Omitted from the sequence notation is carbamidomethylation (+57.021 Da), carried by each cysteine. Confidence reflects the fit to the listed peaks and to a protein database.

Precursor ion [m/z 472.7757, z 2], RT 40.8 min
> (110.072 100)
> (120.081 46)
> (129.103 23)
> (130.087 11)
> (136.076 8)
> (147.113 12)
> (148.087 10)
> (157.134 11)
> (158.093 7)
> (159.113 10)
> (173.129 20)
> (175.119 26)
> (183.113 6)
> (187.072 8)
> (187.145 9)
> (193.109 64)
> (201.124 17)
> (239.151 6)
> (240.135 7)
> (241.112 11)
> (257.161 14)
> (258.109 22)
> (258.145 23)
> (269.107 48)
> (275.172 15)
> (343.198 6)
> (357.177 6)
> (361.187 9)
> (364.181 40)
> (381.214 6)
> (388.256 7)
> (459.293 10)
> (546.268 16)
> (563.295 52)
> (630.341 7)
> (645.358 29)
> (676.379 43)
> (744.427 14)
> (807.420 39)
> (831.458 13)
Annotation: {"y1 +K": 147.113, "y2 +Q": 275.172, "y3 +I": 388.256, "y4 +A": 459.293, "y6 +GE": 645.358, "y7 +V": 744.427, "y8 +S": 831.458, "b2 +LS": 201.124, "y1-H2O": 129.103, "y1-NH3": 130.087, "y2-H2O": 257.161, "y2-NH3": 258.145, "b2-H2O": 183.113, "a2": 173.129, "internal-GEA": 258.109, "internal-VGEA": 357.177}
Assignment: LSVGEAIQK
P(correct): 0.99
Runners-up: n/a
Elemental formula: C41H73N11O14
Explained intensity: 29%
Bonds covered: 7 of 8
From protein: Envoplakin (Evpl, Q9D952)
Location: 1916-1924
Species: Mus musculus
Neutral mass: 943.537 Da
Order not fixed by the main ion series: G4-E5

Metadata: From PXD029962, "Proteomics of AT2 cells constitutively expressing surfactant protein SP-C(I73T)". In terms of species, the sample is from Mus musculus. Proteomic comparison of isolated lung alveolar type 2 cells from postnatal day 21 mice. Mice carry the surfactant protein C I73T knock-in mutation, with or without AT2-specific Emc3 deletion, and are compared with controls. The aim is to see how Emc3 loss changes the proteome altered by the mutation. Experimental condition: strain: C57BL/6J; material: isolated lung alveolar type 2 cells; genotype: Sftpc I73T knock-in (I73T/CreERT). Protein cleavage by trypsin. Spectra were recorded on Q Exactive HF using HCD fragmentation.